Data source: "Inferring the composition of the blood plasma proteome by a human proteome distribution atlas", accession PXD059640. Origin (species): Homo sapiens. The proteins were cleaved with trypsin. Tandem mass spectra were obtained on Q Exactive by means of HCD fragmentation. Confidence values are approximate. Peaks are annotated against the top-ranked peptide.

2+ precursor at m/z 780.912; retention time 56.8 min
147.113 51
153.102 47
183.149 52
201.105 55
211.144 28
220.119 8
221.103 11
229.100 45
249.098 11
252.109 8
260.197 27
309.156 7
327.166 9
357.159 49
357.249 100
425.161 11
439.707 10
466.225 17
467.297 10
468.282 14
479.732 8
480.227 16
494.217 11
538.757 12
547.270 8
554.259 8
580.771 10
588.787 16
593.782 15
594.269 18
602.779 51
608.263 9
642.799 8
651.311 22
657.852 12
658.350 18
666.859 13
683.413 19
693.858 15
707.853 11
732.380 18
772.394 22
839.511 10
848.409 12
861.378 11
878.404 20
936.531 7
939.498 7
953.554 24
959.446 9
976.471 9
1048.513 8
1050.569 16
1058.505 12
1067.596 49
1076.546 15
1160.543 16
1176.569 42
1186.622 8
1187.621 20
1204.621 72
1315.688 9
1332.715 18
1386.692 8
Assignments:
y1 147.113
y2 260.197
y3 357.249
y6 683.413
y7 839.511
y8 953.554
y9 1067.596
y11 1332.715
y11++ 666.859
y12++ 732.380
b2 229.100
b3 357.159
b4 494.217
b5 608.263
b7 878.404
b7++ 439.707
b9++ 538.757
b11++ 651.311
b12++ 707.853
y4-H2O 467.297
y4-NH3 468.282
y8-NH3 936.531
y9-NH3 1050.569
y10-NH3 1187.621
y11-NH3 1315.688
y11-H2O++ 657.852
y11-NH3++ 658.350
b7-NH3 861.378
b10-H2O++ 593.782
b10-NH3++ 594.269
b11-NH3++ 642.799
a2 201.105
a4 466.225
p-NH3++ 772.394
int(PL-CO) 183.149
int(PL) 211.144
int(HN) 252.109
int(PTQ-H2O) 309.156
int(PTQ) 327.166
Candidates, best first:
* PMQHNNRPTQPLK: good
Theoretical neutral mass: 1559.7991 Da
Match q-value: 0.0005
Protein: Carbonic anhydrase 1 (CA1, P00915)
Precursor neutral mass: 1559.809 Da
Termini: one end was not made by the enzyme
Order not shown by the fragments: P8-T9